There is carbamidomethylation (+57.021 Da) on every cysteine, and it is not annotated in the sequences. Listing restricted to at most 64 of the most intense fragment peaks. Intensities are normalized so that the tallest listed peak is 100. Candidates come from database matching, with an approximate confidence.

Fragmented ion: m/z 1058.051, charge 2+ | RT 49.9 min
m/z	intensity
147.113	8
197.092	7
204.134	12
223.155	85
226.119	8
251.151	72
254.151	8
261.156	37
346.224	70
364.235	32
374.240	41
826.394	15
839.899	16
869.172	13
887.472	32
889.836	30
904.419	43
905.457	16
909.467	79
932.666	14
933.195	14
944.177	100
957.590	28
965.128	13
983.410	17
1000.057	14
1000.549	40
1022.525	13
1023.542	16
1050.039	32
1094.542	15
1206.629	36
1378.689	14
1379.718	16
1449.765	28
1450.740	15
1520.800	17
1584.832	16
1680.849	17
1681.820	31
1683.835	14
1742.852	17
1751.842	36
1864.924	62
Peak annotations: {"y1+ +K": 147.11, "y2+ +G": 204.13, "y3+ +G": 261.16, "y4+ +L": 374.24, "y9+": 887.47, "y10+ +I": 1000.55, "y14+": 1449.77, "y15+ +A": 1520.80, "y16+ +C": 1680.85, "y17+ +A": 1751.84, "y18+ +L": 1864.92, "b2+ +HI": 251.15, "b3+ +L": 364.24, "b3-H2O+": 346.22, "a2+": 223.16}
Putative IDs:
#1 HILACAAENIIPSTVELGGK + a sodium ion in place of a proton (+21.982 Da) (site open) (confidence 0.90)

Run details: Proteins were proteolysed with trypsin. Fragmentation was carried out by HCD, with Q Exactive HF as the instrument.